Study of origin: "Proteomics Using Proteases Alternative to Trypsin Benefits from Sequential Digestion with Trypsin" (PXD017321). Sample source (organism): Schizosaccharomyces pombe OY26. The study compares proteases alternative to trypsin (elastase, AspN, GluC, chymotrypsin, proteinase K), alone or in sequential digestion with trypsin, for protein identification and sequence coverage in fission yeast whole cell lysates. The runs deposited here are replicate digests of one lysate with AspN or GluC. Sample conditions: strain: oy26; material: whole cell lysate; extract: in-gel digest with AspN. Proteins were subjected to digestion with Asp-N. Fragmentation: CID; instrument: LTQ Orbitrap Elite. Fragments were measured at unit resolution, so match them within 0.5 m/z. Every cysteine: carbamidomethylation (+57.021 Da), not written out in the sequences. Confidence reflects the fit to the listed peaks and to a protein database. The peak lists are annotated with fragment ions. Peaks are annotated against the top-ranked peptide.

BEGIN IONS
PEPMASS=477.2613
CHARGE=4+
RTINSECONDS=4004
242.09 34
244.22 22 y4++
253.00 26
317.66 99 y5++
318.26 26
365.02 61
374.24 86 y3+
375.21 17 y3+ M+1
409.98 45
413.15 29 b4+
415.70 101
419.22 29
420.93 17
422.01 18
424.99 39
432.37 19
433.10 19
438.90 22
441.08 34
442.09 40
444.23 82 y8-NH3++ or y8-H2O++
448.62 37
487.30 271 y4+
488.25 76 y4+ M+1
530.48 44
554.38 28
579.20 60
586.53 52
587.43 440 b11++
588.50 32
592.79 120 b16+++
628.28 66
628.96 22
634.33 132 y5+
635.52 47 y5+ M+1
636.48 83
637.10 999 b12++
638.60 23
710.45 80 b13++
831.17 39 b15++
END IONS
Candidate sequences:
* DPSLRKM(+15.99)GTGNVFIKNL | 99%
Calculated mass: 1905.0142 Da; Cleavages seen: 7 of 16; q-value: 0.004; Protein match: Polyadenylate-binding protein, cytoplasmic and nuclear (pab1, P31209); Position in protein: 159-175; Protein's organism: Schizosaccharomyces pombe; Observed mass: 1905.016 Da; Order not fixed by the main ion series: D1-L4, R5-N11